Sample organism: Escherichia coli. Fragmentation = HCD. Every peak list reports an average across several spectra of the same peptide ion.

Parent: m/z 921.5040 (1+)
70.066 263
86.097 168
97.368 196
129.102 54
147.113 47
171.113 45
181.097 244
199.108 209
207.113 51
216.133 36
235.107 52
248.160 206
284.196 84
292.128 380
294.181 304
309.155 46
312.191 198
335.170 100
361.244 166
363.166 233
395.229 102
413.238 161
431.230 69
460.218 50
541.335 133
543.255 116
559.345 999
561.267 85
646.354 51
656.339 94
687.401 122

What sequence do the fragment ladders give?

A precursor at m/z 921.5040 with charge 1+ means a neutral mass of 920.497 Da.

y ions read from the C-terminal end; the starting point is water plus a proton (19.018):
y1 147.113: +128.095 = K
y2 248.160: +101.047 = T
y3 361.244: +113.084 = L/I
y5 559.345: +198.101 = possibly P + T
y(n) 687.401: +128.056 = possibly Q, or A + G
Remaining mass between the last y ion and MH+: 234.10 = possibly A + Y, or F + S, or H + P

We read the b series from the N-terminus, starting from a proton (1.007):
b2 235.107: +234.100 = possibly A + Y, or F + S, or H + P
b3 292.128: +57.021 = G
b4 363.166: +71.038 = A
b5 460.218: +97.052 = P
b6 561.267: +101.049 = T
Step from the last b ion to MH+ less water: 342.23 = a gap, not read here

These singly charged ions give only part of the sequence: <gap 234.100>GAPTLTK. L = Leu or Ile.

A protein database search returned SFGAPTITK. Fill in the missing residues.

Gap 234.100 -> SF (234.100)
Whole peptide: calculated 920.497 Da, measured 920.497.

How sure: 99%
Fragment ions: 70.066: immonium P | 86.097: immonium L/I | 129.102: y1-H2O | 147.113: y1 | 171.113: internal-PT-CO | 181.097: internal-PT-H2O | 199.108: internal-PT | 207.113: a2 | 235.107: b2 | 248.160: y2 | 292.128: b3 | 294.181: internal-PTI-H2O | 312.191: internal-PTI | 335.170: a4 | 361.244: y3 | 363.166: b4 | 413.238: internal-PTIT | 460.218: b5 | 541.335: y5-H2O | 543.255: b6-H2O | 559.345: y5 | 561.267: b6 | 656.339: b7-H2O | 687.401: y7